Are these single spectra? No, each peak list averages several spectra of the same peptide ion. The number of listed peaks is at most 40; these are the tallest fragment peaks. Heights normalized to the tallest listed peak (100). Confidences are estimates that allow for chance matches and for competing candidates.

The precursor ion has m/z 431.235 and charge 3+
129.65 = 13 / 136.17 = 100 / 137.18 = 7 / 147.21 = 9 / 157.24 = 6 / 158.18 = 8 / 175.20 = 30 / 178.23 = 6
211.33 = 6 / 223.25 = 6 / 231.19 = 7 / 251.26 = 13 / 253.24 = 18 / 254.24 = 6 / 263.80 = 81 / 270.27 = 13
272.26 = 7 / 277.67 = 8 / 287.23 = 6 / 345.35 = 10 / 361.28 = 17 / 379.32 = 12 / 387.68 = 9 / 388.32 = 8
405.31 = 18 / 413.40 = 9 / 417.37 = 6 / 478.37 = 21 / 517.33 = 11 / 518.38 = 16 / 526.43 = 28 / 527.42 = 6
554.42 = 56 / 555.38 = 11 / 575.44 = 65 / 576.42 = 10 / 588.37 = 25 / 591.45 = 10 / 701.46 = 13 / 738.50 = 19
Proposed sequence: LRFHYGLTER
P(correct): 99%
Theoretical neutral mass: 1290.6833 Da
Intensity explained: 59%
Protein's organism: Zea mays
Residues the ladder does not order: L1-R2, T8-E9
Fragment annotation: immonium Y (136.17), y5+ (575.44), b4+ (554.42), y1+ (175.20), a4+ (526.43), y6+ (738.50), b2-NH3+ (253.24), y3+ (405.31), y4+ (518.38), b2+ (270.27), b4+ isotope (555.38), y5+ isotope (576.42), b6++ or y9-H2O+++ (387.68), y1-NH3+ (158.18), b4++ (277.67), y1-H2O+ (157.24), b3+ (417.37), y2-NH3+ (287.23)

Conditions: The sample comes from Zea mays. Fragmentation mode: HCD. Low-resolution MS/MS; allow 0.5 m/z on fragment masses.